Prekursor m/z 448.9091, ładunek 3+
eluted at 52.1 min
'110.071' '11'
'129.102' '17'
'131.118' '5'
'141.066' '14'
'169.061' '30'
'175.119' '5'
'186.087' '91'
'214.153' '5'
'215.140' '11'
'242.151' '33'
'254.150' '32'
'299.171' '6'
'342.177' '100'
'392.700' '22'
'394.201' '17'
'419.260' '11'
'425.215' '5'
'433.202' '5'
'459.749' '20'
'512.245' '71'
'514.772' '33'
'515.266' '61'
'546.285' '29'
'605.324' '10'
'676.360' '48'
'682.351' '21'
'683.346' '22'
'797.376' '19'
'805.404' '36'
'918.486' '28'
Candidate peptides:
1. ANIQIEAADKSGK: 0.99
Modified residues: none; Molecular formula: C56H97N17O21; Calculated mass: 1343.7045 Da; Precursor mass error: +0.7 ppm; Share of listed intensity explained: 54%; Bonds covered: 7 of 12; Source protein: ATP-binding protein Uup (uup, Q88L06); Measured neutral mass: 1343.705 Da; Order not shown by the fragments: A1-N2, A8-D9, K10-K13
Ion assignments: 129.102 [y(1)-18], 169.061 [b(2)-17], 186.087 [b(2)], 214.153 [IQ-28 internal], 242.151 [IQ internal], 299.171 [b(3)], 394.201 [y(8)-18^2], 419.260 [y(4)], 459.749 [y(9)^2], 514.772 [y(10)-18^2], 515.266 [y(10)-17^2], 605.324 [y(6)], 676.360 [y(7)], 805.404 [y(8)], 918.486 [y(9)]

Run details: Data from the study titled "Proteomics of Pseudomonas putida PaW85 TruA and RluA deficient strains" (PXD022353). The material is from Pseudomonas putida KT2440. Conditions of this sample: strain: PaW85 (KT2440 isogenic); material: whole cells; genotype: truA deletion; medium: M9 glucose + casamino acids; time: mid-log phase. The sample was digested using trypsin. Analysis was carried out on LTQ Orbitrap XL.